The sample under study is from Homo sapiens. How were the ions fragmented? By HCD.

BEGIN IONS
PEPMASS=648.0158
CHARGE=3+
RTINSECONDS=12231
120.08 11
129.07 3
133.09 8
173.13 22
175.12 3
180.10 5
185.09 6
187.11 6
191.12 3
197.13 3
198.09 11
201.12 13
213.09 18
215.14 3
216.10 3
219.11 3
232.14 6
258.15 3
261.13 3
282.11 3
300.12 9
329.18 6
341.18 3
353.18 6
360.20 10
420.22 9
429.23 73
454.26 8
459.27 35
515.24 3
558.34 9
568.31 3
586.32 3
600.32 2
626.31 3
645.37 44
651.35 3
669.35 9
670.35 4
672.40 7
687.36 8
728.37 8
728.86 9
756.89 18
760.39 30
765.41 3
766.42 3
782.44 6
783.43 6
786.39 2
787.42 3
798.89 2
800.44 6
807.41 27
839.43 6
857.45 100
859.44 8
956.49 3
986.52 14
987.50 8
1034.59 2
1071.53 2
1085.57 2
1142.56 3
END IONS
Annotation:
ion	m/z
y1 +R	175.12
y2 +G	232.14
y3 +Q	360.20
y4 +V	459.27
y5 +V	558.34
y6 +S	645.37
y7 +D	760.39
y8 +P	857.45
y8 2+	429.23
b2 +SL	201.12
b3 +G	258.15
b6 +TLN	586.32
b7 +T	687.36
b10 +LAD	986.52
y8-H2O	839.43
y8-H2O 2+	420.22
b4-H2O	341.18
b5-H2O	454.26
b6-H2O	568.31
b7-H2O	669.35
b7-NH3	670.35
b8-H2O	782.44
b8-NH3	783.43
a2	173.13
internal PD-CO	185.09
internal SV	187.11
internal VP	197.13
internal NT-H2O	198.09
internal PD	213.09
internal TL	215.14
internal NT	216.10
internal PDS-H2O	282.11
internal PDS	300.12
internal TLN	329.18
Call: SLGTLNTLADVPDSVVQGR
Confidence: very strong, 99%
Explained intensity: 75%
Species: Homo sapiens
Order taken from the database: S1-L2, T4-N6, L8-D10